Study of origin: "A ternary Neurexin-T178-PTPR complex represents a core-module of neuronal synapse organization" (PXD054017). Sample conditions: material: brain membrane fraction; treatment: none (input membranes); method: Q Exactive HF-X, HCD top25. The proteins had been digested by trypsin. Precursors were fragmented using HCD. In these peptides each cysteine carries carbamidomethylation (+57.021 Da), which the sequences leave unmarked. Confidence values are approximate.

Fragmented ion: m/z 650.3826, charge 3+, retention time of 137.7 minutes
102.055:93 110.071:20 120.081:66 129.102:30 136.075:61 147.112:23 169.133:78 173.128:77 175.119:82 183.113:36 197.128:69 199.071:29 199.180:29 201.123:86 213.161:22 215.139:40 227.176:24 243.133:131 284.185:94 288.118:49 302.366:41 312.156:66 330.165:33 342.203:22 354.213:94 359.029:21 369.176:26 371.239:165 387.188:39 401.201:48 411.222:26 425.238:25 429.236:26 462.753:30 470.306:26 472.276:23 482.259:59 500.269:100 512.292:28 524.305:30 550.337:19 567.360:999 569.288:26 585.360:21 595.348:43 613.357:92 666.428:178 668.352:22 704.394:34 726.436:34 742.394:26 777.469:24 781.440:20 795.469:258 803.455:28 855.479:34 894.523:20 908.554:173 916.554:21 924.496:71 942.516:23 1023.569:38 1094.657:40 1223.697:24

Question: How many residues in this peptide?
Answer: It has 18 residues.

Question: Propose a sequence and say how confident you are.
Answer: LSEAVLLESVLEVPVPVR
Match confidence: 99%

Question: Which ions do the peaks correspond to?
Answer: 102.055 [E immonium] | 169.133 [int. VP-28] | 173.128 [a2] | 175.119 [y1] | 183.113 [b2-18] | 197.128 [int. VP] | 199.180 [int. LL-28] | 201.123 [b2] | 213.161 [int. VL] | 215.139 [int. LE-28] | 227.176 [int. LL] | 243.133 [int. LE] | 284.185 [y5(2+)] | 288.118 [int. SEA] | 312.156 [b3-18] | 330.165 [b3] | 342.203 [int. VLE] | 354.213 [y3-17] | 371.239 [y3] | 387.188 [int. SEAV] | 401.201 [b4] | 425.238 [int. EVPV] | 429.236 [int. LESV] | 470.306 [y4] | 472.276 [a5] | 482.259 [b5-18] | 500.269 [b5] | 550.337 [y5-17] | 567.360 [y5] | 585.360 [a6] | 595.348 [b6-18] | 613.357 [b6] | 666.428 [y6] | 726.436 [b7] | 795.469 [y7] | 855.479 [b8] | 908.554 [y8] | 924.496 [b9-18] | 942.516 [b9] | 1023.569 [b10-18] | 1094.657 [y10] | 1223.697 [y11]